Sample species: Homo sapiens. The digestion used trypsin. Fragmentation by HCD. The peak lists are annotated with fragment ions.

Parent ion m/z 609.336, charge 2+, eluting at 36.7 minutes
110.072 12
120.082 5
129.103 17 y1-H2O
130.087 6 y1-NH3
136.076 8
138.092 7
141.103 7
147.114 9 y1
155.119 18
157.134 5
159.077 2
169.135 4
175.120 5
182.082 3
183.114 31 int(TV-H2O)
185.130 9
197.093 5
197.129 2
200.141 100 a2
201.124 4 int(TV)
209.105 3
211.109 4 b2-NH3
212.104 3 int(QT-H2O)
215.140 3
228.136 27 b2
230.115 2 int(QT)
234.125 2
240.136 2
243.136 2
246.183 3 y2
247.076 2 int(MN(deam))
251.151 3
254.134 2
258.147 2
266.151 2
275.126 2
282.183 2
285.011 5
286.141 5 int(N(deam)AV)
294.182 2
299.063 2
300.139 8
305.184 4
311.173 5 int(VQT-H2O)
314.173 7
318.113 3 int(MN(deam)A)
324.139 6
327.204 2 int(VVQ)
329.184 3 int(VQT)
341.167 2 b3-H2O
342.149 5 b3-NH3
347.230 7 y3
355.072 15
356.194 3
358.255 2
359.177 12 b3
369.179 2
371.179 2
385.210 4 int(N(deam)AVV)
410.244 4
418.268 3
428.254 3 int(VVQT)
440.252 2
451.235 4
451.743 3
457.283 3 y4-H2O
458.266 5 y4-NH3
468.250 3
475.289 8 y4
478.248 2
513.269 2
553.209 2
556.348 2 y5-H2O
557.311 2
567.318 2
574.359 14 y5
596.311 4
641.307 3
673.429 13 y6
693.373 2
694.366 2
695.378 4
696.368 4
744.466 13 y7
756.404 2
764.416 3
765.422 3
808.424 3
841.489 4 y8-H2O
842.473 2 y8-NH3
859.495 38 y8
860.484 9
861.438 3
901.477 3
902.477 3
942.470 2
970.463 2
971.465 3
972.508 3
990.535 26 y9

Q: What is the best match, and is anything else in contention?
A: NLMN(deam)AVVQTVK [confident]

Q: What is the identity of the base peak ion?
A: For m/z 200.141, the assignment is a2: the first 2 residues (NL), charge 1+, minus CO.

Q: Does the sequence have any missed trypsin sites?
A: The peptide contains none.

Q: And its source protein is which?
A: Catenin alpha-1 (CTNNA1, P35221), residues 824 to 834; the same sequence is also encoded elsewhere (other genes: 1).